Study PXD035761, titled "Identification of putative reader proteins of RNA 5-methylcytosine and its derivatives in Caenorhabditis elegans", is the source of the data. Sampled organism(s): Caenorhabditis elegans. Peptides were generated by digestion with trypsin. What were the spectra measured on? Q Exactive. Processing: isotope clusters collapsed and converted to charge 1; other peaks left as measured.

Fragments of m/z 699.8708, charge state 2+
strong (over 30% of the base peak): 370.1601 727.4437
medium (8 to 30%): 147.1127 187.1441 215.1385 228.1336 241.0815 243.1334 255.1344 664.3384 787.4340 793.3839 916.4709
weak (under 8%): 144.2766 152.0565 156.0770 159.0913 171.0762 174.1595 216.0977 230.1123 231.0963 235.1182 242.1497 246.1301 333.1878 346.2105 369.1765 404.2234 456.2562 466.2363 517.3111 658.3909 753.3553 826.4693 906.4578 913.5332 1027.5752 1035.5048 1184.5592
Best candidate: LEENWPLLASAR
Probability correct: 0.99
Modified residues: none | Precursor error: -2.3 ppm | Explained intensity: 38% | Cleavages seen: 7 of 11 | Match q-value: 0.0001 | Organism: Caenorhabditis elegans | Neutral mass: 1397.727 Da | Order taken from the database: L1-E2, P6-L7, S10-R12
Peak annotations: imm W (159.09) | a2 (215.14) | ASA internal (230.11) | b2 (243.13) | y3 (333.19) | y4 (404.22) | y5 (517.31) | y7 (727.44) | y8 (913.53) | y9 (1027.58)